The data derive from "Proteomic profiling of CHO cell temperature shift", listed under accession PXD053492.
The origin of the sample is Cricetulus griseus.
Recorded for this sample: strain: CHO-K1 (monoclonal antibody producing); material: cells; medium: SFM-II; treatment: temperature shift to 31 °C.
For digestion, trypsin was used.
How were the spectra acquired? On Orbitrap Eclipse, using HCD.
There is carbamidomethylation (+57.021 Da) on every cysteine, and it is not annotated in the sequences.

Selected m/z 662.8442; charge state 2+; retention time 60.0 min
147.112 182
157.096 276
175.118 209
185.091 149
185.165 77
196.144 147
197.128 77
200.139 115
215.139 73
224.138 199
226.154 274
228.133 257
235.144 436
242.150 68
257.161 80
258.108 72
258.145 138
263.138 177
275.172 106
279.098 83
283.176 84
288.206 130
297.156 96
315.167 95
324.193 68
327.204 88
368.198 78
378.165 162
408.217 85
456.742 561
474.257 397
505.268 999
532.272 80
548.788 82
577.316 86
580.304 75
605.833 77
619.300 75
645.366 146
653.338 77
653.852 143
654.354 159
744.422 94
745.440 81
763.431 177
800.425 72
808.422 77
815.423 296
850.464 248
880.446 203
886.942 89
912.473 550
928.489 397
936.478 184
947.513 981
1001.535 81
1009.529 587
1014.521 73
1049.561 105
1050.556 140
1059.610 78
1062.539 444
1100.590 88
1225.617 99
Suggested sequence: VYDPSTSTLSVR
Match confidence: 0.90
Mods: none | Chemical formula: C57H93N15O21 | Monoisotopic mass: 1323.6670 Da | Precursor error: +5.1 ppm | Share of listed intensity explained: 27% | Observed mass: 1323.674 Da
Peak annotations: 947.51 y9; 1062.54 y10; 235.14 a2; 474.26 y9²⁺; 850.46 y8; 175.12 y1; 763.43 y7; 263.14 b2; 378.17 b3; 257.16 y2-NH3
Apparently also in the isolation window: VGASPPPVSELDR, charge 2, m/z 662.34; its peaks: 157.10 b2; 228.13 b3; 315.17 b4; 532.27 y4; 619.30 y5; 815.42 y7; 912.47 y8; 1009.53 y9